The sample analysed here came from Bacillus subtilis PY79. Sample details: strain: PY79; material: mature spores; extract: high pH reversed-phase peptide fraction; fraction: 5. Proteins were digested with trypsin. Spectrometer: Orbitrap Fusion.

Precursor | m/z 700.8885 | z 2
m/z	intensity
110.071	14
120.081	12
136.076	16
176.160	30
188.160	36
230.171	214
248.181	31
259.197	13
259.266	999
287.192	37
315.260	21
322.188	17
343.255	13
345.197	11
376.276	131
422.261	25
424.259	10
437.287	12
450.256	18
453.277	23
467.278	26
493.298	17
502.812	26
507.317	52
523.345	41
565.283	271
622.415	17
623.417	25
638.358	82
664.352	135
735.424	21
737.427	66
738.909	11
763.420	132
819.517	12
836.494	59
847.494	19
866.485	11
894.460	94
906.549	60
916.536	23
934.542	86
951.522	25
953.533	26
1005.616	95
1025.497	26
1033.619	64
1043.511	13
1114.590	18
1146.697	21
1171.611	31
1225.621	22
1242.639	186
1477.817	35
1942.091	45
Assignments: 376.276 y(1) +K(tmt), 507.317 y(2) +M, 638.358 y(3) +M, 737.427 y(4) +V, 836.494 y(5) +V, 951.522 y(6) +D, 1114.590 y(7) +Y, 287.192 b(1) +(tmt)-G, 450.256 b(2) +Y, 565.283 b(3) +D, 664.352 b(4) +V, 763.420 b(5) +V, 894.460 b(6) +M, 1025.497 b(7) +M, 259.197 a(1), 422.261 a(2), 735.424 a(5), 136.076 Imm-Y, 230.171 intact tag
Best candidate: (tmt)-GYDVVMMK(tmt)
Posterior probability: 99%
Alternative assignments: -
Modified residues: a TMT 6/10/11-plex tag on the N-terminus and a TMT 6/10/11-plex tag on K8 | Cleavages seen: 7 of 7 | Organism: Bacillus subtilis | Precursor neutral mass: 1399.762 Da | Residues the ladder does not order: none